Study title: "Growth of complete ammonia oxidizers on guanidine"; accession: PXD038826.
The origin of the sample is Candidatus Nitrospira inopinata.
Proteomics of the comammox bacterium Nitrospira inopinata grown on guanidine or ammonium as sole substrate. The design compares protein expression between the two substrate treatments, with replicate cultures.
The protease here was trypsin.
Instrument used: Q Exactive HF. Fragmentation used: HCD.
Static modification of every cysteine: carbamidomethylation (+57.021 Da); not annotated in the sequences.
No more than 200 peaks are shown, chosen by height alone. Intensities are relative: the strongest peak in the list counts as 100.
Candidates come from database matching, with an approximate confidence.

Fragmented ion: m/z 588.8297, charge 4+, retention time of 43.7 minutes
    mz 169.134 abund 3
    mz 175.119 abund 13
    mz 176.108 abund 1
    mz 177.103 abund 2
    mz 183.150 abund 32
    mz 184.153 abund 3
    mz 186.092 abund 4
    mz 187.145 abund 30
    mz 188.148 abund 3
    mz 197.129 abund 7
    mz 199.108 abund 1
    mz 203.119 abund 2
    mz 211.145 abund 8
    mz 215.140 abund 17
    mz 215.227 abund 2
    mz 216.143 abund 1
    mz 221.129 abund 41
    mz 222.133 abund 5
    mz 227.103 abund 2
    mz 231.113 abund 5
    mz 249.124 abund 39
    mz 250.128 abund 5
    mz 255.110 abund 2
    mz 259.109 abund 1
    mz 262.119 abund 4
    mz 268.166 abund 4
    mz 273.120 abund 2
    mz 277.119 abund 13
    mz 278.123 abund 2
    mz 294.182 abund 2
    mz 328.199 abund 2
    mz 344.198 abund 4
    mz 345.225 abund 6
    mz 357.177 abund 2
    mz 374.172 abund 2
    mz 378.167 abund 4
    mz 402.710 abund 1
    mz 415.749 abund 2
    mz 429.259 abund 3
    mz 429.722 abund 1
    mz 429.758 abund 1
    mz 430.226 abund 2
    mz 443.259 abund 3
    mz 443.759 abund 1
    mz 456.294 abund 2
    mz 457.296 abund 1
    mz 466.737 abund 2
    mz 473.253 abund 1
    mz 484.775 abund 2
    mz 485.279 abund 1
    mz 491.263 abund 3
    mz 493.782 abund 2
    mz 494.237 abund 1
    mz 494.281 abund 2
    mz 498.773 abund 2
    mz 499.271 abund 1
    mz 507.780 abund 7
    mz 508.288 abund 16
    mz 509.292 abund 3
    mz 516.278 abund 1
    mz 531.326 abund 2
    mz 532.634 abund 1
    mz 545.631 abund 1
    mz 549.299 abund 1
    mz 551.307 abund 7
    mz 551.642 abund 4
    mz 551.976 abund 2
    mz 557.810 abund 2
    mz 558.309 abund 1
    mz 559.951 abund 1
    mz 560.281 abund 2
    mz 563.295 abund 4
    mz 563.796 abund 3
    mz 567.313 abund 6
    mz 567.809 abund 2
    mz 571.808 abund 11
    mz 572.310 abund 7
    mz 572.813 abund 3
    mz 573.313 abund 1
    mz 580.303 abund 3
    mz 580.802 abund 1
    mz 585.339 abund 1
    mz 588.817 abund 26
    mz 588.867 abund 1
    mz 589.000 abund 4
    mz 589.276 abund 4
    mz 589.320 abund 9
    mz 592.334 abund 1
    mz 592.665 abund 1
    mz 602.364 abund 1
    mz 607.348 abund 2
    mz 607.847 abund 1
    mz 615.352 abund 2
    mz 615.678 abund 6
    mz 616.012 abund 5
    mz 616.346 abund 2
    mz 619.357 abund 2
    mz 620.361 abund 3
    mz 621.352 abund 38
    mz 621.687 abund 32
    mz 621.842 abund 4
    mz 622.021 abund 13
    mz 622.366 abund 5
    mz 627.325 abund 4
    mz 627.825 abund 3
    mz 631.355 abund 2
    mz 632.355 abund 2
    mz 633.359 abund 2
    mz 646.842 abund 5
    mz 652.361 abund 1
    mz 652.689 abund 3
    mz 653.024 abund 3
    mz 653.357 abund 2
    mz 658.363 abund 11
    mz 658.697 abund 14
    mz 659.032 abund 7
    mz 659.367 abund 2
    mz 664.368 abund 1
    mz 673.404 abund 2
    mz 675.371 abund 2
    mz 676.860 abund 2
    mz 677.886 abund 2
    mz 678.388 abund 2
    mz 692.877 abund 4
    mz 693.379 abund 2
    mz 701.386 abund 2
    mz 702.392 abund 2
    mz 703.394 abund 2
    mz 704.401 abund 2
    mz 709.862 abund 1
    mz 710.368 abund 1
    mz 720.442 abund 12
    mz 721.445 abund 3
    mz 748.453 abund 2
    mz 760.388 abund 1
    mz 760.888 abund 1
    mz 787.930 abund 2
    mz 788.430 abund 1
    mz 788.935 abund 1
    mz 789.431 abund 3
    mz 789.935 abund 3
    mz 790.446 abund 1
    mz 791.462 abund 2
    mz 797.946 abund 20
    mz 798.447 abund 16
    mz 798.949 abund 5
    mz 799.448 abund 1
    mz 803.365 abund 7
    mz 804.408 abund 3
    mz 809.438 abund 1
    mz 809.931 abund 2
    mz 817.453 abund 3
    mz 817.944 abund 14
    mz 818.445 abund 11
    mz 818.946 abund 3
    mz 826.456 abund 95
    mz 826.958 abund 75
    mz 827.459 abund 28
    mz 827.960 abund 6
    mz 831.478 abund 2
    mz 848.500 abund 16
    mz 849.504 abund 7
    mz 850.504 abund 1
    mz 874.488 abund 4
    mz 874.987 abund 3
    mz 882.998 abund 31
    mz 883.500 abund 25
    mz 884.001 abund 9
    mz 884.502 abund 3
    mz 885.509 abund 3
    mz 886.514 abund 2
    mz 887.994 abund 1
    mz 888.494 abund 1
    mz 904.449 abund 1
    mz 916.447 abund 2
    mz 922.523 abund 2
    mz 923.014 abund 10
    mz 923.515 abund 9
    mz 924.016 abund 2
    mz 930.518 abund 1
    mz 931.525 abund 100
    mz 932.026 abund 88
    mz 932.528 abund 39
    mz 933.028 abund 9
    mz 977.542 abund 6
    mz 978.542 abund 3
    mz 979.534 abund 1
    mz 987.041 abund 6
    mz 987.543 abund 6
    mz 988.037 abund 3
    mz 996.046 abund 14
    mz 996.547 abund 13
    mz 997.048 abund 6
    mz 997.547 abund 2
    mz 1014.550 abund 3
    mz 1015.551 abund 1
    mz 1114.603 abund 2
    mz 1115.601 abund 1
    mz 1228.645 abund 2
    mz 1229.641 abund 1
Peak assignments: 931.525 is y16^2+; 826.456 is y14^2+; 932.026 is y16^2+ isotope; 826.958 is y14^2+ isotope; 221.129 is internal TF-CO; 932.528 is y16^2+ 2nd isotope; 249.124 is internal TF; 621.352 is y16^3+; 621.687 is y16^3+ isotope; 183.150 is internal PI-CO; 882.998 is y15^2+; 187.145 is a2; 827.459 is y14^2+ 2nd isotope; 883.500 is y15^2+ isotope; 797.946 is y13^2+; 215.140 is b2; 508.288 is y4; 798.447 is y13^2+ isotope; 848.500 is y7; 817.944 is y14-NH3^2+; 996.046 is y17^2+; 996.547 is y17^2+ isotope; 277.119 is internal FE; 622.021 is y16^3+ 2nd isotope; 175.119 is y1; 720.442 is y6; 818.445 is y14-NH3^2+ isotope; 923.014 is b16^2+; 923.515 is b16^2+ isotope; 884.001 is y15^2+ 2nd isotope; 933.028 is y16^2+ 3rd isotope; 211.145 is internal PI; 849.504 is y7 isotope; 551.307 is y14^3+; 197.129 is b2-H2O; 987.543 is y17-H2O^2+ isotope; 977.542 is y8; 345.225 is y3; 615.678 is b16^3+; 987.041 is y17-H2O^2+; 997.048 is y17^2+ 2nd isotope; 827.960 is y14^2+ 3rd isotope; 616.012 is b16^3+ isotope; 798.949 is y13^2+ 2nd isotope; 231.113 is internal TF-H2O; 222.133 is internal TF-CO isotope; 250.128 is internal TF isotope; 551.642 is y14^3+ isotope; 344.198 is b3-H2O; 378.167 is internal TFE; 268.166 is internal PIG; 874.488 is y15-NH3^2+; 692.877 is y11^2+; 818.946 is y14-NH3^2+ 2nd isotope; 184.153 is internal PI-CO isotope; 721.445 is y6 isotope; 509.292 is y4 isotope; 874.987 is y15-NH3^2+ isotope; 978.542 is y8 isotope; 988.037 is y17-H2O^2+ 2nd isotope; 789.431 is y13-NH3^2+; 491.263 is y4-NH3; 884.502 is y15^2+ 3rd isotope; 188.148 is a2 isotope; 789.935 is y13-NH3^2+ isotope; 817.453 is y14-H2O^2+; 693.379 is y11^2+ isotope; 374.172 is internal FEP; 922.523 is y16-H2O^2+; 997.547 is y17^2+ 3rd isotope; 616.346 is b16^3+ 2nd isotope; 551.976 is y14^3+ 2nd isotope; 701.386 is b6; 1228.645 is y10; 1114.603 is y9; 557.810 is y9^2+; 924.016 is b16^2+ 2nd isotope; 227.103 is internal EP; 831.478 is y7-NH3; 278.123 is internal FE isotope; 702.392 is b6 isotope; 328.199 is y3-NH3; 357.177 is internal EQV; 799.448 is y13^2+ 3rd isotope; 558.309 is y9^2+ isotope; 1115.601 is y9 isotope; 1229.641 is y10 isotope; 259.109 is internal FE-H2O; 216.143 is b2 isotope; 199.108 is internal EP-CO; 664.368 is y17^3+; 494.237 is internal HEQV; 850.504 is y7 2nd isotope
Possible identities:
* ITFEPIGPIRNHEQVLYGLR (prob. 0.99)
Mods: none | Error: +6.2 ppm | Explained intensity: 79% | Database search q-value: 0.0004 | From protein: THAP4-like heme-binding domain-containing protein (NITINOP_2014, A0A0S4KV24) | Protein positions: 44-63 | Species: Candidatus Nitrospira | Observed mass: 2351.290 Da | Residues whose order the peaks leave open: I1-T2, P8-I9, V15-L16, G18-L19